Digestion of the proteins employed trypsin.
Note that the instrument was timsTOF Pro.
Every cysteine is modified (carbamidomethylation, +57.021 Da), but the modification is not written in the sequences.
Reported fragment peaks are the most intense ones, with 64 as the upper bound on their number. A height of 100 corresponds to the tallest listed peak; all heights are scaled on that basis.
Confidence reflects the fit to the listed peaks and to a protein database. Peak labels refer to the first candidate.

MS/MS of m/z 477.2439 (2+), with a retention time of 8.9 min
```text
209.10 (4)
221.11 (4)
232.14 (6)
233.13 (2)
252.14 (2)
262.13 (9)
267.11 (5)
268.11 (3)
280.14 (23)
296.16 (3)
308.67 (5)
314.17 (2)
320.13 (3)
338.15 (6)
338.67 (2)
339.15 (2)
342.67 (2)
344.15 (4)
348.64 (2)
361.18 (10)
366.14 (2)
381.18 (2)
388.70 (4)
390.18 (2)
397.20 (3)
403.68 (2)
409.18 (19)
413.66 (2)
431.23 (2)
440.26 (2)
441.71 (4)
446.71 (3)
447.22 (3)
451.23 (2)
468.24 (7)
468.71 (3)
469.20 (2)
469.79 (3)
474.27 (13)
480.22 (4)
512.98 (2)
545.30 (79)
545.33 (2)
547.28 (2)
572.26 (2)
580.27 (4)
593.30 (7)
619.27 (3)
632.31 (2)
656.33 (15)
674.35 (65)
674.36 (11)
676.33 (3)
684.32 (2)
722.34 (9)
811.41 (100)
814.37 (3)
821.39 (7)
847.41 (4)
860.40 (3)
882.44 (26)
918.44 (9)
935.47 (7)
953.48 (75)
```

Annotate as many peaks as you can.
209.10: internal-AH
232.14: y2
262.13: b3-H2O
267.11: internal-HE
280.14: b3
338.15: internal-AHE
344.15: y3-NH3
361.18: y3
381.18: b8-H2O 2+
397.20: y7-H2O 2+
409.18: b4
451.23: internal-HEAL
468.24: prec-H2O 2+
474.27: y4
480.22: b5
545.30: y5
593.30: b6
656.33: y6-H2O
674.35: y6
722.34: b7
811.41: y7
882.44: y8
953.48: prec

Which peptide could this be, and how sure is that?
AAHEALEGR 99%

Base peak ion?
m/z 811.41 is assigned as y7, that is, the last 7 residues (HEALEGR), charge 1+.

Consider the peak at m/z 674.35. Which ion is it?
The signal at m/z 674.35 corresponds to y6, namely the last 6 residues (EALEGR), charge 1+.